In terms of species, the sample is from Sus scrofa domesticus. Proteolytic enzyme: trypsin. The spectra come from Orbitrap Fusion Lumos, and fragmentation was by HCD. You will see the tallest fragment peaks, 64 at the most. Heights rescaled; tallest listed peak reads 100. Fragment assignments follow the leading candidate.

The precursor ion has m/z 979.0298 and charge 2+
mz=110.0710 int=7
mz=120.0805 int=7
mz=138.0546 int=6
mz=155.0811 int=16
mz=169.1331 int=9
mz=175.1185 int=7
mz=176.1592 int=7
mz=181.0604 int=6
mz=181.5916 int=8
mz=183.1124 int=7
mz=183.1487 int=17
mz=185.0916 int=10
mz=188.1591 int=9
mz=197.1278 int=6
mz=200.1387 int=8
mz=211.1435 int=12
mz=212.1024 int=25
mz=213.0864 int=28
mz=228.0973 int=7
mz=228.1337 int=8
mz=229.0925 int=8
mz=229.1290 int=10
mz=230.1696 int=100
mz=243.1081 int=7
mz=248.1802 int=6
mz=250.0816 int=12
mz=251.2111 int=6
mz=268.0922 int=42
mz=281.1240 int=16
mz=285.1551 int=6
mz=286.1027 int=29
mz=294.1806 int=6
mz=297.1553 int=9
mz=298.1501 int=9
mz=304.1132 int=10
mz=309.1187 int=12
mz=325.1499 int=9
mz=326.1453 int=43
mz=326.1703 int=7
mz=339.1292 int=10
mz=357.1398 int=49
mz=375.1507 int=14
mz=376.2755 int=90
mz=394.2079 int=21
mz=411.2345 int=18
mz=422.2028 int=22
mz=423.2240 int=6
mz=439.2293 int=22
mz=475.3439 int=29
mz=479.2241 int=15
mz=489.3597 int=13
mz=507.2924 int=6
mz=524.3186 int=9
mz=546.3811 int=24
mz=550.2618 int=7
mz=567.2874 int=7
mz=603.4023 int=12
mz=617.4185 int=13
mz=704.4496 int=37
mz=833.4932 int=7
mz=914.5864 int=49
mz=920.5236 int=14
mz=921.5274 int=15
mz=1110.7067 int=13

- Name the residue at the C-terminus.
  That is lysine (K).

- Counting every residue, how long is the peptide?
  16 residues in total.

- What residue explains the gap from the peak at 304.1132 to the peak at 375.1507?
  Between the peaks lies a gap of 71.0375, matching alanine (A), for which the residue mass is 71.0371.

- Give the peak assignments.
  230.1696 -> tag ion; 286.1027 -> b3-H2O; 294.1806 -> int PVP; 304.1132 -> b3; 326.1703 -> int PDI; 357.1398 -> b4-H2O; 375.1507 -> b4; 376.2755 -> y1; 423.2240 -> int PDIP; 489.3597 -> y2; 603.4023 -> y3; 704.4496 -> y4; 914.5864 -> y6; 1110.7067 -> y8

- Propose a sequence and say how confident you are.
  (+42.01)-SSSAM(+15.99)PDIPVPLTNLK(+229.16), 99%

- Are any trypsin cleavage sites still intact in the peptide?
  Missed sites: 0.

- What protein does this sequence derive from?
  Aldehyde dehydrogenase 1A1 (ALDH1A1, I3LRS5), residues 2 to 17 (not unique: other genes encoding it, 1).

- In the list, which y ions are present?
  y1, y2, y3, y4, y6 and y8.